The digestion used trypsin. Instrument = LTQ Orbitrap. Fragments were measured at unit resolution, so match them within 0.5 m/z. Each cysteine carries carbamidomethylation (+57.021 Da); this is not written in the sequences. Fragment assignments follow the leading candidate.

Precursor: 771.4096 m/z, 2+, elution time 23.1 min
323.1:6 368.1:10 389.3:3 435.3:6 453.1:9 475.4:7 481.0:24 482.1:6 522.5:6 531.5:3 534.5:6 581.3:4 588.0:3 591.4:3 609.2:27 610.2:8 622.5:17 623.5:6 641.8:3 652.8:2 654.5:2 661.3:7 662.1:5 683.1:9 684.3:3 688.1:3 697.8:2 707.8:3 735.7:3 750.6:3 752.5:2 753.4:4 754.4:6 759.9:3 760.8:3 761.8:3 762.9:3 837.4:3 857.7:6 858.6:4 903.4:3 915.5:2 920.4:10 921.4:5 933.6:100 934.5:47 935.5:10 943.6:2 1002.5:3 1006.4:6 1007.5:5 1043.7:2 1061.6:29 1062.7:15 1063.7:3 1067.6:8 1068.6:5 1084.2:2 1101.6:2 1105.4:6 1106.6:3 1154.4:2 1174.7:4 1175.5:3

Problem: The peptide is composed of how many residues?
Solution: Its length is 13 residues.

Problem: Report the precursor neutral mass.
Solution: Neutral mass = 2 × (m/z − 1.00728) = 1540.805 Da.

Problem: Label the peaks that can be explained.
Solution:
y4: 475.4
y5 +F: 622.5
y8 +PTI: 933.6
y9 +Q: 1061.6
y10 +I: 1174.7
b3 +GYF: 368.1
b4 +I: 481.0
b5 +Q: 609.2
b8 +PTI: 920.4
b9 +F: 1067.6
y8-H2O: 915.5
b5-H2O: 591.4
b8-NH3: 903.4
a4: 453.1
a5: 581.3
b4 13C: 482.1
b5 13C: 610.2
y5 13C: 623.5
b8 13C: 921.4
y8 13C: 934.5
y9 13C: 1062.7
b9 13C: 1068.6
y10 13C: 1175.5

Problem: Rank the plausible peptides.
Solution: GYFIQPTIFSNVR (secure, 99%)

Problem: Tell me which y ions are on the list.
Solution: y4, y5, y8, y9 and y10.

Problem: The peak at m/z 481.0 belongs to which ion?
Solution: The annotation at m/z 481.0 is b4, which stands for the first 4 residues (GYFI), charge 1+.

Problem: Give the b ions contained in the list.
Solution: b3, b4, b5, b8 and b9.